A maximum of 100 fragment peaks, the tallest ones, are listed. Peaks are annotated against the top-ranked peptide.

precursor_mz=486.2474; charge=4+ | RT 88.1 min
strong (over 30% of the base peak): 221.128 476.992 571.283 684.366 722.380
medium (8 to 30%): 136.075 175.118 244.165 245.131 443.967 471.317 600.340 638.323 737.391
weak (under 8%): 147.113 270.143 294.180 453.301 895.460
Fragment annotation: 147.113 [y1 +K], 244.165 [y2 +P], 638.323 [y5 +EQH], 737.391 [y6 +V], 895.460 [y8 +GT], 571.283 [b5], 684.366 [b6 +L], 136.075 [Y immonium]
Assignment: RVEADLAEYGTVEQHPK
P(correct): 0.90
Lower-ranked matches: -
Mods: none | Chemical formula: C84H132N24O29 | Theoretical neutral mass: 1940.9592 Da | Precursor mass error: +0.7 ppm | Share of listed intensity explained: 44% | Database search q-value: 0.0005 | Protein: Translation initiation factor IF-3 (infC, Q88K26) | Location: 151-167 | Species: Pseudomonas putida | Measured neutral mass: 1940.960 Da | Residues the ladder does not order: R1-D5, A7-Y9, G10-T11, E13-H15

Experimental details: The specimen is from Pseudomonas putida KT2440. Sample details: strain: PaW85 (KT2440 isogenic); material: whole cells; genotype: truA deletion; medium: M9 glucose + casamino acids; time: mid-log phase. Digestion enzyme: trypsin. Tandem mass spectra were obtained on LTQ Orbitrap XL.